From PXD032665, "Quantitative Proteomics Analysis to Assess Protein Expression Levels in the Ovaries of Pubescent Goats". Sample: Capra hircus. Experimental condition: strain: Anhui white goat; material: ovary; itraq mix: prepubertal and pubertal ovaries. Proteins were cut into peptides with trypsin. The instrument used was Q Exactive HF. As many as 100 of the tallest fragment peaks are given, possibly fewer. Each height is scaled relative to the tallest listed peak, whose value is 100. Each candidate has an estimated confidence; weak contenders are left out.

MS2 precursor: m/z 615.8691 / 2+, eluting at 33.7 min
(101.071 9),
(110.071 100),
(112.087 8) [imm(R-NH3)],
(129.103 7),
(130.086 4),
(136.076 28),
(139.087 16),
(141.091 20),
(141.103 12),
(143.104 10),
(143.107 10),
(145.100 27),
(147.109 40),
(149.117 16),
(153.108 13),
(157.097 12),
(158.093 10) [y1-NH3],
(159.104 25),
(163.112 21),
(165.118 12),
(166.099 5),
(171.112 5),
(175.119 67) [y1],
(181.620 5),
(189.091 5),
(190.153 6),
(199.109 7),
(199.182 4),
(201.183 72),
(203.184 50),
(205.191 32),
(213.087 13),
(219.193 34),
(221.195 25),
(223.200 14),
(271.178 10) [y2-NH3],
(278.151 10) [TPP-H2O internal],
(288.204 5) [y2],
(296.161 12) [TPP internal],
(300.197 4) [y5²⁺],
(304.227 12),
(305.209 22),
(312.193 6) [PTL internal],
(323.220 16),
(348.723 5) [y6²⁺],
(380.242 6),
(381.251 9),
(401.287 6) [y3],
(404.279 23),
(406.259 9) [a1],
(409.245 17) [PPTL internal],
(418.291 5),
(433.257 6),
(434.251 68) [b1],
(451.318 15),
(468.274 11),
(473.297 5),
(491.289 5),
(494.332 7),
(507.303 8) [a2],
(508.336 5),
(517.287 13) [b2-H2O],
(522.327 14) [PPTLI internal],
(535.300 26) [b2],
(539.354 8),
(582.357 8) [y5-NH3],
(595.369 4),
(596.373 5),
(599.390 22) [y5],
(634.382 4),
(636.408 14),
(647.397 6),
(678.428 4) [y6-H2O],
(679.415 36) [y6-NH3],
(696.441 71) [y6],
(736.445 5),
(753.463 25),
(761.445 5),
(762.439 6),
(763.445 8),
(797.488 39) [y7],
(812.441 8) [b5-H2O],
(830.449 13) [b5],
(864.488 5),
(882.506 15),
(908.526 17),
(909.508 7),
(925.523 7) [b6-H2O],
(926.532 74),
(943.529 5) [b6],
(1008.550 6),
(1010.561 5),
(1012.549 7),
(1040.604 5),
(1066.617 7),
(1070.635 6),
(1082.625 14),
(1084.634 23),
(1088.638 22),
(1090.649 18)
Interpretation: [iTRAQ8plex]-ETPPTLIR
Estimated confidence: 0.98
Mods: an iTRAQ 8-plex tag on the N-terminus; Molecular formula: C48[13C]7H95N14[15N]O16; Matched intensity: 31%; Bond coverage: 6 of 7; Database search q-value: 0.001